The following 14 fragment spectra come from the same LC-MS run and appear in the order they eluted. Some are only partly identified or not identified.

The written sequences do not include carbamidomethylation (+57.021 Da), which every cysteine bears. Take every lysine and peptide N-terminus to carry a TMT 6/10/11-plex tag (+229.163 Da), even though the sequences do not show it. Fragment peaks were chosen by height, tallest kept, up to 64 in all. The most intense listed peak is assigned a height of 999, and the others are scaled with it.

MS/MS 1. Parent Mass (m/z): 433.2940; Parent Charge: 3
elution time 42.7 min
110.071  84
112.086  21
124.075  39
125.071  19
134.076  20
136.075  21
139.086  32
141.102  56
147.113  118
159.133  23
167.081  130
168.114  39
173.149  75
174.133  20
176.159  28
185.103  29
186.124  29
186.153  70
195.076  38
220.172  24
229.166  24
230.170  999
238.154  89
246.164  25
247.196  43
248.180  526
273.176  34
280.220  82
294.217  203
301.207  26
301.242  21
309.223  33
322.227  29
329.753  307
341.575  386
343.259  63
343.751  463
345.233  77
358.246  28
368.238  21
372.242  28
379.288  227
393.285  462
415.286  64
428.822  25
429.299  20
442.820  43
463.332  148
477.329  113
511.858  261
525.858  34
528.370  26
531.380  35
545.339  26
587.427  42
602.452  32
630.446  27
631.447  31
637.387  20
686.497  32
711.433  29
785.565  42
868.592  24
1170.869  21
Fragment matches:
587.427: b1
294.217: b1²⁺
686.497: b2
343.751: b2²⁺
785.565: b3
393.285: b3²⁺
112.086: R-NH3 immonium
230.170: tag ion
First choice: KVVPQLR
Reliability: 15%
Runners-up: KVVPQIR (15%)
Leucine and isoleucine cannot be told apart here.

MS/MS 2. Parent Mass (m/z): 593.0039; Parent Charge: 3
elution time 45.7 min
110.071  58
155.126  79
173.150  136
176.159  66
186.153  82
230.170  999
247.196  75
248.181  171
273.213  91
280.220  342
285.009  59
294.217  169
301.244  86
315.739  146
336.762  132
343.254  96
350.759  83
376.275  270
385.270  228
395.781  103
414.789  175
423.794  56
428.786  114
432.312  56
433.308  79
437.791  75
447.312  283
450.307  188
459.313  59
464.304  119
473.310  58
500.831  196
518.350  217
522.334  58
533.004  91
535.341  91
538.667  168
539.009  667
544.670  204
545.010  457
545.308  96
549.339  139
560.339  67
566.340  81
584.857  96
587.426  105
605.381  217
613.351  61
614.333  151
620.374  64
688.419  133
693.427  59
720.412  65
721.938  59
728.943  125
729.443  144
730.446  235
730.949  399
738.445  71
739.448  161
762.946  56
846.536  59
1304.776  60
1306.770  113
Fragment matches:
376.275: y1
447.312: y2
518.350: y3
605.381: y4
587.426: b1
294.217: b1²⁺
350.759: b2²⁺
688.419: y5-CH4SO
385.270: b3-H3PO4²⁺
428.786: b4-H3PO4²⁺
464.304: b5-H3PO4²⁺
560.339: parent-H3PO4³⁺
230.170: tag ion
First choice: KLS[Phospho]SAM[Oxidation]SAAK
Reliability: 95%
Runners-up: KLSS[Phospho]AM[Oxidation]SAAK (5%)
The peaks do not settle the modification site.
Protein match: Malate dehydrogenase, cytoplasmic (MDH1, P40925)
Position in protein: 239-248

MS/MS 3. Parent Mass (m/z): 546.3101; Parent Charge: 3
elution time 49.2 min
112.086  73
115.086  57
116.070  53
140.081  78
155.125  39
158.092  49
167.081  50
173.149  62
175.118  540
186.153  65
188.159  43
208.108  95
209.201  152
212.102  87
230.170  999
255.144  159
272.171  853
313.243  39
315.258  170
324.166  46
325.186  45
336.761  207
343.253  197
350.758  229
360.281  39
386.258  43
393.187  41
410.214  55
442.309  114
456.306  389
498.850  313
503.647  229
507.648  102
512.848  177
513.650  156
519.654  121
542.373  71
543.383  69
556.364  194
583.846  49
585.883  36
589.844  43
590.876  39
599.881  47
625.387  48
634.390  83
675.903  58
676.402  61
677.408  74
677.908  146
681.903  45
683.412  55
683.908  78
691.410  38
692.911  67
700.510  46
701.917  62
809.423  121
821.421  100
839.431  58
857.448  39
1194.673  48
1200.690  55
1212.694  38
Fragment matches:
175.118: y1
272.171: y2
343.253: b1
700.510: b2
350.758: b2²⁺
456.306: b4²⁺
512.848: b5²⁺
556.364: b6²⁺
599.881: b7²⁺
158.092: y1-NH3
255.144: y2-NH3
839.431: y8-H3PO4
590.876: b7-H2O²⁺
634.390: b8-H3PO4²⁺
315.258: a1
513.650: parent-H3PO4³⁺
212.102: int(PN)
325.186: int(PNL)
112.086: R-NH3 immonium
230.170: tag ion
First choice: IKPNLSSS[Phospho]PR
Reliability: 85%
Runners-up: IKPNLSS[Phospho]SPR (15%)
The peaks do not settle the modification site.
Protein match: Isoform 3 of Ligand-dependent corepressor (LCOR, Q96JN0-3)
Position in protein: 598-607

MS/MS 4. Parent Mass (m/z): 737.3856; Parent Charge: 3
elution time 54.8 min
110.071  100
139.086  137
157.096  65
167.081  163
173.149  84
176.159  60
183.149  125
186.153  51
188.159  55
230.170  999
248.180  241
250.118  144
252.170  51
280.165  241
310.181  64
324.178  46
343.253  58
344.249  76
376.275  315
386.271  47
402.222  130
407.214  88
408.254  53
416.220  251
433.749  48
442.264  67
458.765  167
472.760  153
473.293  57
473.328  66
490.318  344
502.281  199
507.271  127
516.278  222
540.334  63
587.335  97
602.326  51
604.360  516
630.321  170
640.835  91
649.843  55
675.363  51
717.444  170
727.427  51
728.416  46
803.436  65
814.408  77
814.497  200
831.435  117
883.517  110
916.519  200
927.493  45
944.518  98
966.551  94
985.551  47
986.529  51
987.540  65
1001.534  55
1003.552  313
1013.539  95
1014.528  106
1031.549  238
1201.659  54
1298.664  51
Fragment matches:
376.275: y1
490.318: y2
604.360: y3
717.444: y4
814.497: y5
386.271: b1
324.178: b3²⁺
831.435: b5
416.220: b5²⁺
944.518: b6
472.760: b6²⁺
1031.549: b7
516.278: b7²⁺
473.293: y2-NH3
587.335: y3-NH3
883.517: y6-H3PO4
442.264: y6-H3PO4²⁺
630.321: b3-NH3
814.408: b5-NH3
407.214: b5-H2O²⁺
927.493: b6-NH3
1013.539: b7-H2O
1014.528: b7-NH3
507.271: b7-H2O²⁺
1298.664: b10-H3PO4
649.843: b10-H3PO4²⁺
803.436: a5
916.519: a6
1003.552: a7
230.170: tag ion
First choice: RTCPSLSPTS[Phospho]PLNNK
Reliability: 95%
Runners-up: none found
Protein match: E3 SUMO-protein ligase PIAS1 (PIAS1, O75925)
Position in protein: 479-493

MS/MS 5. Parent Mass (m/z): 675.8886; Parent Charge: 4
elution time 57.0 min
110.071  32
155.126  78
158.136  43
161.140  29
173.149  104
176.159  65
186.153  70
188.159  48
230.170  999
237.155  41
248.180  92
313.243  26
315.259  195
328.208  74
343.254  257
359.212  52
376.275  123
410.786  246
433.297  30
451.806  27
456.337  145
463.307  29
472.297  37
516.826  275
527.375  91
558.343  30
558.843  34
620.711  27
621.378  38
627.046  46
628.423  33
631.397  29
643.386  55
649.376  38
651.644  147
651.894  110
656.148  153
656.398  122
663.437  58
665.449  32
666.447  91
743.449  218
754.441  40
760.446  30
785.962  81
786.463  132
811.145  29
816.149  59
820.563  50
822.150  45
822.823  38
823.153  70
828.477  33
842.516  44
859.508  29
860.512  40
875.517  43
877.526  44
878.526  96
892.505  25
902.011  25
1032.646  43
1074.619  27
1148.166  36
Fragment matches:
376.275: y1
820.563: y3
410.786: y3²⁺
1032.646: y5
516.826: y5²⁺
343.254: b1
456.337: b2
527.375: b3
628.423: b4
743.449: b5
842.516: b6
558.343: y6-H3PO4²⁺
785.962: b11-H3PO4²⁺
315.259: a1
631.397: int(VSSK)
230.170: tag ion
558.843: y6-H3PO4²⁺+i
786.463: b11-H3PO4²⁺+i
First choice: ILATDVSSKNT[Phospho]PDSKK
Reliability: 90%
Runners-up: none found
Protein match: Centromere protein C (CENPC, Q03188)
Position in protein: 120-135

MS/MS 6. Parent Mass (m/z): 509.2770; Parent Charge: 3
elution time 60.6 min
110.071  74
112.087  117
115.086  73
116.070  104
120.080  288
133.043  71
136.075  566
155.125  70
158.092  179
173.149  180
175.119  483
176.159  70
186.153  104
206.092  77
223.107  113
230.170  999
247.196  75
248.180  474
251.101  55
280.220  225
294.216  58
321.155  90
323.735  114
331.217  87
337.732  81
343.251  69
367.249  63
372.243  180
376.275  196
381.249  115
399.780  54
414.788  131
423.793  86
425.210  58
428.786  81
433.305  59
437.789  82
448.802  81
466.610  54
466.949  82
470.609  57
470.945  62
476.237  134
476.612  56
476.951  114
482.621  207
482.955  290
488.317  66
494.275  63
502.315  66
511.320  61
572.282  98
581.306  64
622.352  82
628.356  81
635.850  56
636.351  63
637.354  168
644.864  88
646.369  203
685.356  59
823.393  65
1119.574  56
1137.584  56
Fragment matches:
175.119: y1
425.210: y3
572.282: y4
685.356: y5
294.216: b1²⁺
337.732: b2²⁺
158.092: y1-NH3
321.155: y2-NH3
372.243: b3-H3PO4²⁺
428.786: b4-H3PO4²⁺
502.315: b5-H3PO4²⁺
476.612: parent-H3PO4³⁺
112.087: R-NH3 immonium
120.080: F immonium
136.075: Y immonium
230.170: tag ion
First choice: KSS[Phospho]IFSYR
Reliability: 95%
Runners-up: KS[Phospho]SIFSYR (5%)
The peaks do not settle the modification site.
Protein match: Fanconi anemia group M protein (FANCM, Q8IYD8)
Position in protein: 659-666

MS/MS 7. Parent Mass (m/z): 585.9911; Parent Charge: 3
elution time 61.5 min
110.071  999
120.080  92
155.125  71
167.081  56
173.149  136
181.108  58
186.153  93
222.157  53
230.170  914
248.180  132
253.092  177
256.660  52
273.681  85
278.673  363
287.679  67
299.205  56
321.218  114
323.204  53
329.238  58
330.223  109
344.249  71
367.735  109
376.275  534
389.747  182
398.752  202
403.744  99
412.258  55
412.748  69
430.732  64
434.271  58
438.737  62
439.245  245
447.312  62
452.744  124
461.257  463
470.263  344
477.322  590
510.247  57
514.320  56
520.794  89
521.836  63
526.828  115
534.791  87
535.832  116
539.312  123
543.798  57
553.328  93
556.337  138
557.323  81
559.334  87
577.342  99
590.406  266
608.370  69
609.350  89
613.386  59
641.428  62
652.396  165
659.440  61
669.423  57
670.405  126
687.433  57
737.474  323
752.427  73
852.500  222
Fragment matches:
376.275: y1
477.322: y2
590.406: y3
737.474: y4
852.500: y5
510.247: b6²⁺
556.337: b3-H3PO4
278.673: b3-H3PO4²⁺
669.423: b4-H3PO4
403.744: b5-H3PO4²⁺
461.257: b6-H3PO4²⁺
534.791: b7-H3PO4²⁺
553.328: parent-H3PO4³⁺
253.092: int(HD)
110.071: H immonium
120.080: F immonium
230.170: tag ion
First choice: RTS[Phospho]IHDFLTK
Reliability: 80%
Runners-up: RT[Phospho]SIHDFLTK (20%)
The peaks do not settle the modification site.
Protein match: Girdin (CCDC88A, Q3V6T2)
Position in protein: 1818-1827

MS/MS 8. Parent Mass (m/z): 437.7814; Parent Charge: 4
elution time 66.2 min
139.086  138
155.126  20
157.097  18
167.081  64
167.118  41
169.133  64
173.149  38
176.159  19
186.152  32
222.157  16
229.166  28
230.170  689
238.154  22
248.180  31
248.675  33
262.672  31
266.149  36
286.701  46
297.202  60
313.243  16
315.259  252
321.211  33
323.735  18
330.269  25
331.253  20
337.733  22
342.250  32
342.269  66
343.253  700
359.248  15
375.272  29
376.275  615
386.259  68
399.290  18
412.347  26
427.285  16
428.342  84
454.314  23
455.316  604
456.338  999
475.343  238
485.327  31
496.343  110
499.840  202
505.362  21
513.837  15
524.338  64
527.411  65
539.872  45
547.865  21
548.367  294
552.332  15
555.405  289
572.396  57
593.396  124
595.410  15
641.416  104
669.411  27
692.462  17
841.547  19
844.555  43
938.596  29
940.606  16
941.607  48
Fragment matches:
376.275: y1
475.343: y2
572.396: y3
286.701: y3²⁺
343.253: b1
456.338: b2
555.405: b3
505.362: b5²⁺
359.248: y1-NH3
641.416: y4-H3PO4
321.211: y4-H3PO4²⁺
499.840: y5-H3PO4²⁺
548.367: y6-H3PO4²⁺
539.872: b6-H3PO4²⁺
315.259: a1
428.342: a2
527.411: a3
455.316: int(PK)
230.170: tag ion
First choice: ILVPKS[Phospho]PVK
Reliability: 99%
Runners-up: none found
Protein match: Chromodomain Y-like protein (CDYL, Q9Y232)
Position in protein: 196-204

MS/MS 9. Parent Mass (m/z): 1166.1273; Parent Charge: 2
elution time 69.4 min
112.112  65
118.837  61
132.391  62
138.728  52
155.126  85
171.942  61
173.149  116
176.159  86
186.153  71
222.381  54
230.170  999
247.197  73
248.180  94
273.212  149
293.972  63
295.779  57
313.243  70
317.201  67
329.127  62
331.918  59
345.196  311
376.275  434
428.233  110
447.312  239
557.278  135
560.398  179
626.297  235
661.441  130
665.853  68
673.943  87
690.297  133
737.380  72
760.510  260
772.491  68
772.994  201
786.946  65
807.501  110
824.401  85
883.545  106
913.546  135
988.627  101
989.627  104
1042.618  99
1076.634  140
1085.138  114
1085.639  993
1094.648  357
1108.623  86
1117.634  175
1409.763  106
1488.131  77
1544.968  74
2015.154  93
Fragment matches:
376.275: y1
447.312: y2
560.398: y3
661.441: y4
760.510: y5
988.627: y7
772.491: y10²⁺
345.196: b1
428.233: b2-CH4SO
557.278: b3-CH4SO
690.297: b4-H3PO4
737.380: b9-H3PO4²⁺
317.201: a1
883.545: int(PTKLDV)
230.170: tag ion
989.627: y7+i
First choice: DM[Oxidation]ES[Phospho]PTKLDVTLAK
Reliability: 98%
Runners-up: none found
Protein match: Microtubule-associated protein 4 (MAP4, P27816)
Position in protein: 277-290

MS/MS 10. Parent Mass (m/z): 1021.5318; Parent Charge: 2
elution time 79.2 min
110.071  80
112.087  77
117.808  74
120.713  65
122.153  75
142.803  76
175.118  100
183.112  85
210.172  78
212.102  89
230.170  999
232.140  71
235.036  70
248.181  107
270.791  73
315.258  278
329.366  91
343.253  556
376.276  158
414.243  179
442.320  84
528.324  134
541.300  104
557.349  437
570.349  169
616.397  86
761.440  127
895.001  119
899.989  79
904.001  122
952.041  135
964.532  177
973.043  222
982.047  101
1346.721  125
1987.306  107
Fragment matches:
175.118: y1
232.140: y2
343.253: b1
442.320: b2
557.349: b3
761.440: b5
414.243: y4-H3PO4
570.349: y5-H3PO4
315.258: a1
112.087: R-NH3 immonium
230.170: tag ion
First choice: LVDFGVSAQLDRT[Phospho]VGR
Reliability: 90%
Runners-up: LVDFGVS[Phospho]AQLDRTVGR (5%)
The peaks do not settle the modification site.

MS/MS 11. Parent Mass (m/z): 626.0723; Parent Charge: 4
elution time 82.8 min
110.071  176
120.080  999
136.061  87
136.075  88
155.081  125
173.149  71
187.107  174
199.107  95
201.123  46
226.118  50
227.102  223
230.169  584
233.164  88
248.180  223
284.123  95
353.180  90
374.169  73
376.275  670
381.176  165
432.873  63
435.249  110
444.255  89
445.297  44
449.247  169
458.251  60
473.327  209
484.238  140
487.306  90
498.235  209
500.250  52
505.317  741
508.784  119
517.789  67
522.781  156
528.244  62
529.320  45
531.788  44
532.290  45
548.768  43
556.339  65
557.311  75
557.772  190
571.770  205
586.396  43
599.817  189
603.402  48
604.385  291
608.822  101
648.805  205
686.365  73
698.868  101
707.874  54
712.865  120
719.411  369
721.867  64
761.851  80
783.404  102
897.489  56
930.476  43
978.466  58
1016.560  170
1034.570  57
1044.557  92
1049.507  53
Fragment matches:
376.275: y1
505.317: y2
604.385: y3
719.411: y4
498.235: b6²⁺
571.770: b7²⁺
648.805: b9²⁺
432.873: b9³⁺
761.851: b11²⁺
487.306: y2-H2O
556.339: b3-H3PO4
897.489: b6-H3PO4
449.247: b6-H3PO4²⁺
1044.557: b7-H3PO4
522.781: b7-H3PO4²⁺
599.817: b9-H3PO4²⁺
712.865: b11-H3PO4²⁺
155.081: int(PG)
199.107: int(PE-CO)
227.102: int(PE)
284.123: int(GPE)
374.169: int(PEF)
381.176: int(PGPE)
528.244: int(PGPEF)
110.071: H immonium
120.080: F immonium
230.169: tag ion
First choice: T[Phospho]RSFGHFPGPEFLDVEK
Reliability: 65%
Runners-up: TRS[Phospho]FGHFPGPEFLDVEK (30%)
The peaks do not settle the modification site.
Protein match: Rho GTPase-activating protein 12 (ARHGAP12, Q8IWW6)
Position in protein: 174-190

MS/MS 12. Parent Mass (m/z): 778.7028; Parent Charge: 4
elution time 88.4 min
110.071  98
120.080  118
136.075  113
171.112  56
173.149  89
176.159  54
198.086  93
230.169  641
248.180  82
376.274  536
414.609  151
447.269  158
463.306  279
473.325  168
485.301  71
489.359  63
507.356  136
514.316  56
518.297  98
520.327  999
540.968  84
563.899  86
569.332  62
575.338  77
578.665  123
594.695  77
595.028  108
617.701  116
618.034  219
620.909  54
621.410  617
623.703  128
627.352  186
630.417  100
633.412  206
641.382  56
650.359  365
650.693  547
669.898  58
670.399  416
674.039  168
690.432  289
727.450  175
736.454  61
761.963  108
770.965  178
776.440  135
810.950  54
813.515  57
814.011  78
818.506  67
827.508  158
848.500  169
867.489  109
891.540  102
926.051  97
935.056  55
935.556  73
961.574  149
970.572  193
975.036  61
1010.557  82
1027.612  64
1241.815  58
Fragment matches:
376.274: y1
463.306: y2
520.327: y3
633.412: y4
690.432: y5
848.500: y7
670.399: b5²⁺
447.269: b5³⁺
776.440: b7²⁺
627.352: b10³⁺
507.356: b3-H3PO4²⁺
563.899: b4-H3PO4²⁺
1241.815: b5-H3PO4
621.410: b5-H3PO4²⁺
727.450: b7-H3PO4²⁺
770.965: b8-H3PO4²⁺
810.950: b8-H2O²⁺
827.508: b9-H3PO4²⁺
867.489: b9-H2O²⁺
891.540: b10-H3PO4²⁺
935.056: b11-H3PO4²⁺
975.036: b11-H2O²⁺
970.572: b12-H3PO4²⁺
1010.557: b12-H2O²⁺
171.112: int(GL)
230.169: tag ion
935.556: b11-H3PO4²⁺+i
First choice: KKS[Phospho]IDPDSIQSALLASGLGSK
Reliability: 99%
Runners-up: none found
Protein match: Protein strawberry notch homolog 1 (SBNO1, A3KN83)
Position in protein: 792-812

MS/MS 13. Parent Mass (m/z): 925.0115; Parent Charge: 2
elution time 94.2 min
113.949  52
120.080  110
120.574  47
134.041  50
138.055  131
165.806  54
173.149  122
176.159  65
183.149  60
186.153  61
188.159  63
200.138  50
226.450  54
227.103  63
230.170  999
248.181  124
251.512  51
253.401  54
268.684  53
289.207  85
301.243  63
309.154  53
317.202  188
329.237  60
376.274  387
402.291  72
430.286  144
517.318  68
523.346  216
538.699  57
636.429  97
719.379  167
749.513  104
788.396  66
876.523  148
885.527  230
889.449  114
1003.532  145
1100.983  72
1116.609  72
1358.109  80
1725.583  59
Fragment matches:
376.274: y1
523.346: y2
636.429: y3
749.513: y4
317.202: b1
430.286: b2
517.318: b3
719.379: b5
788.396: b6-H3PO4
889.449: b7-H3PO4
289.207: a1
402.291: a2
120.080: F immonium
230.170: tag ion
First choice: SLSSDS[Phospho]TLLLFK
Reliability: 75%
Runners-up: SLSSDST[Phospho]LLLFK (20%)
The peaks do not settle the modification site.
Protein match: Claspin (CLSPN, Q9HAW4)
Position in protein: 718-729

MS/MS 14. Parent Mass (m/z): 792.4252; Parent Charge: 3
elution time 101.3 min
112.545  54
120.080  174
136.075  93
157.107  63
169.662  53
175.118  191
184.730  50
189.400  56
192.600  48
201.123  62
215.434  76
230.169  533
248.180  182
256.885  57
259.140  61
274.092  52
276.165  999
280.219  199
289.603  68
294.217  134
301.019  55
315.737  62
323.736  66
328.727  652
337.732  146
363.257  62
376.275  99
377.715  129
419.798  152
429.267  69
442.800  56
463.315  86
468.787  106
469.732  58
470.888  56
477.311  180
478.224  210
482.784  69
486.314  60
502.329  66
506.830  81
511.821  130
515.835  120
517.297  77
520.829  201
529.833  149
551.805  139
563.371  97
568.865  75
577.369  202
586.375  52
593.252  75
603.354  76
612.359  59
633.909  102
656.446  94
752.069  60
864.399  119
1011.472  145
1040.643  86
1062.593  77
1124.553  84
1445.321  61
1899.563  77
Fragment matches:
175.118: y1
276.165: y2
478.224: y4
593.252: y5
864.399: y8
1011.472: y9
1124.553: y10
294.217: b1²⁺
377.715: b2²⁺
482.784: b4²⁺
157.107: y1-H2O
259.140: y2-NH3
656.446: b2-H3PO4
328.727: b2-H3PO4²⁺
477.311: b5-H3PO4²⁺
517.297: b5-H2O²⁺
1040.643: b6-H3PO4
520.829: b6-H3PO4²⁺
577.369: b7-H3PO4²⁺
633.909: b8-H3PO4²⁺
201.123: int(LS)
120.080: F immonium
230.169: tag ion
First choice: KS[Phospho]PLSSILFSALDSDTR
Reliability: 98%
Runners-up: none found
Protein match: KAT8 regulatory NSL complex subunit 1 (KANSL1, Q7Z3B3)
Position in protein: 267-283

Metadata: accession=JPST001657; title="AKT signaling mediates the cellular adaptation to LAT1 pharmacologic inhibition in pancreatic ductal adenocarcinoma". The origin of the sample is Homo sapiens. The protease here was trypsin. Acquisition was done on Q Exactive.